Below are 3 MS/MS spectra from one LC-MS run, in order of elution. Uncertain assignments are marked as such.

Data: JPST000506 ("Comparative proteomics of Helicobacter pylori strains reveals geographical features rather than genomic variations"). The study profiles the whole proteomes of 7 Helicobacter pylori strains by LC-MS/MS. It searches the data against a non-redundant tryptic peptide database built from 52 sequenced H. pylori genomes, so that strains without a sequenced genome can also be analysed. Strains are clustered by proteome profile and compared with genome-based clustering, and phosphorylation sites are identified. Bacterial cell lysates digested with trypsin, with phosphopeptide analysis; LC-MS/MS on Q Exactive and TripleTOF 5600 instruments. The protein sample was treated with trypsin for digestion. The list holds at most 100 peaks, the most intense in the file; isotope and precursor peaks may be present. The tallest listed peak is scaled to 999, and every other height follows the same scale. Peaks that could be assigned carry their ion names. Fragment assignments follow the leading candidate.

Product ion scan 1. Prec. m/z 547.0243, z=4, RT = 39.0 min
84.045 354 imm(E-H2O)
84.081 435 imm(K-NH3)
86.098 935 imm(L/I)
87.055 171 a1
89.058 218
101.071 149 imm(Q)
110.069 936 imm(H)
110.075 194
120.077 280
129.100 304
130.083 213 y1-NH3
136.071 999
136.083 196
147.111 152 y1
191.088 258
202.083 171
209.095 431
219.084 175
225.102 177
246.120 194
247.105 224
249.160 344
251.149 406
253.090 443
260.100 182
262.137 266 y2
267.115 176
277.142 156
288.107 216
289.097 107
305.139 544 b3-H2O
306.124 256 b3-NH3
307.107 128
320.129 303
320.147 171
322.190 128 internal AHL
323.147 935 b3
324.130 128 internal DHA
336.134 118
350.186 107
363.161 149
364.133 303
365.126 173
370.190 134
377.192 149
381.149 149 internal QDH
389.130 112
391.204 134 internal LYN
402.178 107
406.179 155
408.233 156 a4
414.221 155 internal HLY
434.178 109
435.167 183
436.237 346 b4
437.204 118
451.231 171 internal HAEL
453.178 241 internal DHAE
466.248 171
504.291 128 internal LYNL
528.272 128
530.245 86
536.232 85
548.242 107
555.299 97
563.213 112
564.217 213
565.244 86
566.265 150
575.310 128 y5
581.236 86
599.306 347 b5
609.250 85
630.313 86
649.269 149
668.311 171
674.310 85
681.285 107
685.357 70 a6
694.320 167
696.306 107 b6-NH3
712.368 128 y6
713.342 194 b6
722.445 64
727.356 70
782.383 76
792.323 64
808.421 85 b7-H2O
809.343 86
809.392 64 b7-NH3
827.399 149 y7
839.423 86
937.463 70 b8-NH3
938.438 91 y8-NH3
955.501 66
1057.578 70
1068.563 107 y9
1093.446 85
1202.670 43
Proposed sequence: NAHLYNLQYLQDHAELDK
Estimated confidence: high
Modified residues: none; Calculated mass: 2184.0600 Da

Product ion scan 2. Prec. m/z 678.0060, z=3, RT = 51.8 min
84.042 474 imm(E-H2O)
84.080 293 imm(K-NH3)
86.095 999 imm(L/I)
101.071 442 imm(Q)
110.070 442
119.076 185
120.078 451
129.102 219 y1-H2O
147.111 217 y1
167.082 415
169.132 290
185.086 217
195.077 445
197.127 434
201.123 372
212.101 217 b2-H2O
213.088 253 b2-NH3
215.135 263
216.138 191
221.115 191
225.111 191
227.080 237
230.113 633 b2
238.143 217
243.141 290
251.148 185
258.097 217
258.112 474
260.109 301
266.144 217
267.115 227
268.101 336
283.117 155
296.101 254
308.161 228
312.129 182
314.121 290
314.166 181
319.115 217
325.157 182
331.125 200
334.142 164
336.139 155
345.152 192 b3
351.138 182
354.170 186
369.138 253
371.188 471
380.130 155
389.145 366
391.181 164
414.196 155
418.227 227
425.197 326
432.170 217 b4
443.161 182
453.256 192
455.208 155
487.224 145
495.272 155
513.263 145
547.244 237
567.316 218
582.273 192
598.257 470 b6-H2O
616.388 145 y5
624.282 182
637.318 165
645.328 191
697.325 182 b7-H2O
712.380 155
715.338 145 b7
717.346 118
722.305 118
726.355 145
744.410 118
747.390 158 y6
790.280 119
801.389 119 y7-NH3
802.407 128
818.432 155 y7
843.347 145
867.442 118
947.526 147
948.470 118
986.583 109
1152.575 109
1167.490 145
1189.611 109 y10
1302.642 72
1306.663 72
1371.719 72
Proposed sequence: TQDSPSVQELEAMQELVK
Estimated confidence: high
Modified residues: none; Calculated mass: 2030.9830 Da

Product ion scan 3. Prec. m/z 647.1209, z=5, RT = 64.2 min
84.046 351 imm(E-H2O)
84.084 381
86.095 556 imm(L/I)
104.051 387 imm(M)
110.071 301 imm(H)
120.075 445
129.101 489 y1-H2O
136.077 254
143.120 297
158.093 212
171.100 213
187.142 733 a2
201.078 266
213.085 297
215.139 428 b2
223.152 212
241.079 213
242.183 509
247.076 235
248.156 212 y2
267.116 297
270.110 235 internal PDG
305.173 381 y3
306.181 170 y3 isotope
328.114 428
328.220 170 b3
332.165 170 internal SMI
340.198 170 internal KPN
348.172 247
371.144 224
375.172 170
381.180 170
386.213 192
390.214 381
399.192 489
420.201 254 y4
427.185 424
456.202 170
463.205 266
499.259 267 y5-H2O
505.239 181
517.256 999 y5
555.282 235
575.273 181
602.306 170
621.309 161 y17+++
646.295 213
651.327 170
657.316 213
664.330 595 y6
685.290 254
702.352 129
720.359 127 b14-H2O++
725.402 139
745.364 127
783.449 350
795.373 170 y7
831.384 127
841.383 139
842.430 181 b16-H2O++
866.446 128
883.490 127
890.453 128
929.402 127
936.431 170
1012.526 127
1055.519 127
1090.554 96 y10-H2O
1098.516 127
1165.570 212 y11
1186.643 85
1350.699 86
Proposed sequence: TLLKPNDVM[+15.9949]DGVASMIHEVGIEAMFPDGTK
Estimated confidence: low
Competing matches: TLLKPNDVMDGVASM[+15.9949]IHEVGIEAMFPDGTK - low
The site of the modification is ambiguous.
Protein match: Urease subunit alpha (ureA, Q93NH9)